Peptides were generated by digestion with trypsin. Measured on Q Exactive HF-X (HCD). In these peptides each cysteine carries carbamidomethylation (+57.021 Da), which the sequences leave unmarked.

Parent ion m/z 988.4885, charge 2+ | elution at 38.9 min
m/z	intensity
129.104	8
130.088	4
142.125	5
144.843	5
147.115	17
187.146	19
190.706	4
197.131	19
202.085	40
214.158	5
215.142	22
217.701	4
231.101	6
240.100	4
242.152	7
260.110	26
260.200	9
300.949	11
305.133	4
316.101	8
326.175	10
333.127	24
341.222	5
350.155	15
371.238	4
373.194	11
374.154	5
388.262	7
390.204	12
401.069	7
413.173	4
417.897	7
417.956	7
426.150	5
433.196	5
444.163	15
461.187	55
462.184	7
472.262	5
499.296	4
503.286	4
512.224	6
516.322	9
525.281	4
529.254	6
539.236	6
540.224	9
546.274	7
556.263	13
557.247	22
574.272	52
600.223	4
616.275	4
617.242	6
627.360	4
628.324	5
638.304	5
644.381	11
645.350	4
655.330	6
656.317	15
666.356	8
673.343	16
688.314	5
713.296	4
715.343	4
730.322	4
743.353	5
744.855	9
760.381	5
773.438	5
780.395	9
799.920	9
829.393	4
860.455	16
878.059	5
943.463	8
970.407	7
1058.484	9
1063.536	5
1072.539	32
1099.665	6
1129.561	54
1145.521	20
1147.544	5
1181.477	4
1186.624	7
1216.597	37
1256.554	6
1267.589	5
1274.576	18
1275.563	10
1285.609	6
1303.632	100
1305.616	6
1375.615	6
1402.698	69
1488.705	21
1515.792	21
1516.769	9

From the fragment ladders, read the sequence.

Precursor (2+) at m/z 988.4885: neutral mass 1974.962 Da.

With water plus a proton (19.018) as the starting point, the y ladder from the C-terminus reads:
y1 147.115: +128.097 = K
y2 260.200: +113.085 = L/I
y3 388.262: +128.062 = Q
y4 516.322: +128.060 = Q
y5 644.381: +128.059 = Q
y7 860.455: +216.074 = a gap, perhaps D + T, or E + S
y9 1072.539: +212.084 = a gap, perhaps D + P
y10 1129.561: +57.022 = G
y11 1216.597: +87.036 = S
y12 1303.632: +87.035 = S
y13 1402.698: +99.066 = V
y14 1515.792: +113.094 = L/I
Final y -> MH+: 460.18 = a gap of unknown composition

Stepping through the b ions from the N-terminus, beginning from a proton (1.007):
b2 202.085: +201.078 = a gap, perhaps N + S
b3 333.127: +131.042 = M
b4 461.187: +128.060 = Q
b5 574.272: +113.085 = L/I
b6 673.343: +99.071 = V
b7 760.381: +87.038 = S

These steps get as far as [201.078 Da]MQLVSSG[212.084 Da][216.074 Da]QQQLK, leaving the gaps open. Leu and Ile weigh the same, so both are written L.

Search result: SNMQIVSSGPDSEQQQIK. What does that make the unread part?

The gap of 201.078 is SN, calculated 201.075.
The gap of 212.084 is PD, calculated 212.080.
The gap of 216.074 is SE, calculated 216.075.
Whole peptide: calculated 1974.932 Da, measured 1974.962.

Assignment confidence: confident
Assignments: 129.104 -> y1-H2O | 130.088 -> y1-NH3 | 147.115 -> y1 | 202.085 -> b2 | 214.158 -> int(QI-CO) | 242.152 -> int(QI) | 260.110 -> int(MQ) | 260.200 -> y2 | 305.133 -> a3 | 316.101 -> b3-NH3 | 333.127 -> b3 | 341.222 -> int(QIV) | 371.238 -> y3-NH3 | 373.194 -> int(MQI) | 374.154 -> int(NMQ) | 388.262 -> y3 | 433.196 -> a4 | 444.163 -> b4-NH3 | 461.187 -> b4 | 472.262 -> int(MQIV) | 499.296 -> y4-NH3 | 516.322 -> y4 | 546.274 -> a5 | 556.263 -> b5-H2O | 557.247 -> b5-NH3 | 574.272 -> b5 | 627.360 -> y5-NH3 | 644.381 -> y5 | 645.350 -> a6 | 655.330 -> b6-H2O | 656.317 -> b6-NH3 | 673.343 -> b6 | 743.353 -> b7-NH3 | 760.381 -> b7 | 829.393 -> b8-H2O | 860.455 -> y7 | 1072.539 -> y9 | 1129.561 -> y10 | 1216.597 -> y11 | 1285.609 -> y12-H2O | 1303.632 -> y12 | 1402.698 -> y13 | 1515.792 -> y14